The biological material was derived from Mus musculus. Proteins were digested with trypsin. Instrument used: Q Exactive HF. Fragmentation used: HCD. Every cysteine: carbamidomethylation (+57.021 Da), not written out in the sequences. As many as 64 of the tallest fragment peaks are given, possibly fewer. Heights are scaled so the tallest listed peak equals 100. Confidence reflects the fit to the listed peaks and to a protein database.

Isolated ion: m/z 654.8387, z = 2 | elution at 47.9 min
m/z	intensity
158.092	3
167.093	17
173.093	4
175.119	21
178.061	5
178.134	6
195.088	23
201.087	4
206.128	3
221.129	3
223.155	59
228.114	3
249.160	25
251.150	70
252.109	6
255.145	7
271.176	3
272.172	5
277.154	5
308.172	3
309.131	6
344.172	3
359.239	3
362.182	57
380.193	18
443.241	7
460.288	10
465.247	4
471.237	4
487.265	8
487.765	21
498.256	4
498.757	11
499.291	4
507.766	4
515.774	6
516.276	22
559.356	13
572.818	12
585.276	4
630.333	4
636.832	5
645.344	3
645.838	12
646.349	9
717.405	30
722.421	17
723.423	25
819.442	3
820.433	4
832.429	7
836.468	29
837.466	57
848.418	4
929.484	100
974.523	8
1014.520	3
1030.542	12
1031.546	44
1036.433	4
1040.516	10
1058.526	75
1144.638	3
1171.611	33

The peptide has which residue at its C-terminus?
Arginine (R)

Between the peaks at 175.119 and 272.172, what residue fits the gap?
The residue matching the gap of 97.053 is proline (P), residue mass 97.053.

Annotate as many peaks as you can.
[(929.484, "y9"), (1058.526, "y10"), (251.150, "b2"), (223.155, "a2"), (362.182, "b3-H2O"), (1171.611, "y11"), (717.405, "y7"), (175.119, "y1"), (380.193, "b3"), (645.838, "prec-H2O 2+"), (1040.516, "y10-H2O"), (832.429, "y8"), (255.145, "y2-NH3"), (272.172, "y2"), (465.247, "y9 2+"), (158.092, "y1-NH3")]

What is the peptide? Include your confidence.
HLEPDAFGGLPR
ID confidence: 0.99

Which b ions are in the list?
b2 and b3.

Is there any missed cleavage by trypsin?
Missed cleavages: none.